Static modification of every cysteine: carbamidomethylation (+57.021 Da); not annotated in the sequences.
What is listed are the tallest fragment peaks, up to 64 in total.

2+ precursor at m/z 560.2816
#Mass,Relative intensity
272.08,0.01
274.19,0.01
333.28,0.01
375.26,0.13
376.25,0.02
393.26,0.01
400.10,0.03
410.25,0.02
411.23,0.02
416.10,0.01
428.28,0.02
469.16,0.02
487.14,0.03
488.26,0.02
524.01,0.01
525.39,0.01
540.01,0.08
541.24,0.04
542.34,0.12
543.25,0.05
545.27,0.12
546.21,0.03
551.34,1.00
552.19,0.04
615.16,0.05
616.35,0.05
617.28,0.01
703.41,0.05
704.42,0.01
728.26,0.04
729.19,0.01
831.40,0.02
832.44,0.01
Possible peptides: {"QCQSAGITVR": 0.99}
Mass error: -1.4 ppm; Matched intensity: 74%; Backbone bonds with an ion: 5 of 9; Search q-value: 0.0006
Peak assignments: 274.19: y2, 375.26: y3, 376.25: y3 iso1, 400.10: b3-NH3, 487.14: b4-NH3, 545.27: y5, 546.21: y5 iso1, 551.34: prec-H2O^2+, 615.16: b6-NH3, 703.41: y7, 704.42: y7 iso1, 728.26: b7-NH3, 729.19: b7-NH3 iso1, 831.40: y8, 832.44: y8 iso1

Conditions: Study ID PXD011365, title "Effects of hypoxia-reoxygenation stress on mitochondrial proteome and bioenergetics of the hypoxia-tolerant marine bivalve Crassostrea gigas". The specimen is from Magallana gigas. The digesting enzyme was trypsin. Low-resolution MS/MS; allow 0.5 m/z on fragment masses.